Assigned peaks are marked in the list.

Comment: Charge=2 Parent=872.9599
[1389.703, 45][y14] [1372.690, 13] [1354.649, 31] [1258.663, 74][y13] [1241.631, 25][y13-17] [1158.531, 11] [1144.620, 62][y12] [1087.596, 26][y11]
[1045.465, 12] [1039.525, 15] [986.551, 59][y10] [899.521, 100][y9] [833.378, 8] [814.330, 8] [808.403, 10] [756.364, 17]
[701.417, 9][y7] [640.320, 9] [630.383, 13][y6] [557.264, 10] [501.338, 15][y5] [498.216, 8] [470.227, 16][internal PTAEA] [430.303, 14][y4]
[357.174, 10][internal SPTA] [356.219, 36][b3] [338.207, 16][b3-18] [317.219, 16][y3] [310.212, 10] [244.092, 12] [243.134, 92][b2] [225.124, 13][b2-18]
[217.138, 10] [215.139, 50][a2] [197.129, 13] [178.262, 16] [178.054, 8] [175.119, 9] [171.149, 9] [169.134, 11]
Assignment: ELLMNGTSPTAEAIGLK
Est. probability: 99%
PTMs: none
Theoretical neutral mass: 1743.9077 Da
Explained intensity: 73%
Bonds covered: 12 of 16

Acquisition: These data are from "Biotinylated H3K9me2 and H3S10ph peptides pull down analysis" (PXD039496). The material is from Mus musculus. Experimental condition: strain: EGFP-SSC cell line; material: spermatogonial stem cell lysate; treatment: H3S10ph peptide bait; time: 48 h differentiation co-culture; extract: biotin-streptavidin peptide pull-down, on-bead digest. Peptides were produced with trypsin as the protease. The spectra were recorded on Orbitrap Fusion Lumos. Charge deconvolution was applied to those fragments whose charge was readable.